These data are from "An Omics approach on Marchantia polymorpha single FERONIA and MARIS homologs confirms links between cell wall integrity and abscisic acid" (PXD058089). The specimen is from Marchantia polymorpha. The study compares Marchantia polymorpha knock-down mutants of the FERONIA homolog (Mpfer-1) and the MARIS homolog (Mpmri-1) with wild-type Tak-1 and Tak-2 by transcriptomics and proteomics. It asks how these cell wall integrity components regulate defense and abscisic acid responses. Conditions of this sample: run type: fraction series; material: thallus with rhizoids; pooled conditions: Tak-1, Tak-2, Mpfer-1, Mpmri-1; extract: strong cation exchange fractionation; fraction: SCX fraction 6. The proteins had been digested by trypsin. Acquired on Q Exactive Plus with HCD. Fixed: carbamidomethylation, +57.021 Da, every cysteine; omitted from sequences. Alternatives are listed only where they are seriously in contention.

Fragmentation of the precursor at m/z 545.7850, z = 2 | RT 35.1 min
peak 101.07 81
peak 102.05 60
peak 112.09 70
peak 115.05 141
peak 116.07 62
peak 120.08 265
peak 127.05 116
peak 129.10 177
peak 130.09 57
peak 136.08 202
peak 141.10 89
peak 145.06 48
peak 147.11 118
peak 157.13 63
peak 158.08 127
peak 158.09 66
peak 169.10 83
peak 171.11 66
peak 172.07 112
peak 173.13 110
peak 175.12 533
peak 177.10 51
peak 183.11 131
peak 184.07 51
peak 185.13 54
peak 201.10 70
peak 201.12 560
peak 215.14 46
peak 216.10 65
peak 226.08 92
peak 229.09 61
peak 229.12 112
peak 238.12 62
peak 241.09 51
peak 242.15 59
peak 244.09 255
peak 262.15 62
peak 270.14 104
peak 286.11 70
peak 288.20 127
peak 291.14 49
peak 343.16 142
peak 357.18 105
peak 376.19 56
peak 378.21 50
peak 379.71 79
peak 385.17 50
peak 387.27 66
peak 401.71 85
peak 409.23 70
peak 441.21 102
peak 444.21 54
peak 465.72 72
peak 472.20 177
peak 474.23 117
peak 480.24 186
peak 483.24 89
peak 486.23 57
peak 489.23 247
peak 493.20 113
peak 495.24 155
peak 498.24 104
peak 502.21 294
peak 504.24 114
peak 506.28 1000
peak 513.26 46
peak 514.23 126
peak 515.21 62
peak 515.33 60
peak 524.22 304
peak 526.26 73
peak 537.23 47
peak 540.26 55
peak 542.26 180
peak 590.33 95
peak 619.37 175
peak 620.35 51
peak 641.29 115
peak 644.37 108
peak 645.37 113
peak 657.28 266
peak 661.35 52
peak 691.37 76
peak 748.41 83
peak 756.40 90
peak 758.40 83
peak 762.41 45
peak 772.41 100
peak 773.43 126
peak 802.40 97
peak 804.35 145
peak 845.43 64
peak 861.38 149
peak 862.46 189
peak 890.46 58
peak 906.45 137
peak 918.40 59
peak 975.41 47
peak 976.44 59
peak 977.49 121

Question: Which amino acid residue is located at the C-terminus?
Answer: Arginine (R).

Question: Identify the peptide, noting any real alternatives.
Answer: DINELPPHR
Probability: 99%

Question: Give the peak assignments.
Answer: 102.05 -> imm(E), 112.09 -> imm(R-NH3), 158.09 -> y1-NH3+, 175.12 -> y1+, 201.12 -> a2+, 229.12 -> b2+, 343.16 -> b3+, 357.18 -> internal INE, 409.23 -> y3+, 472.20 -> b4+, 506.28 -> y4+, 619.37 -> y5+, 748.41 -> y6+, 845.43 -> y7-NH3+, 862.46 -> y7+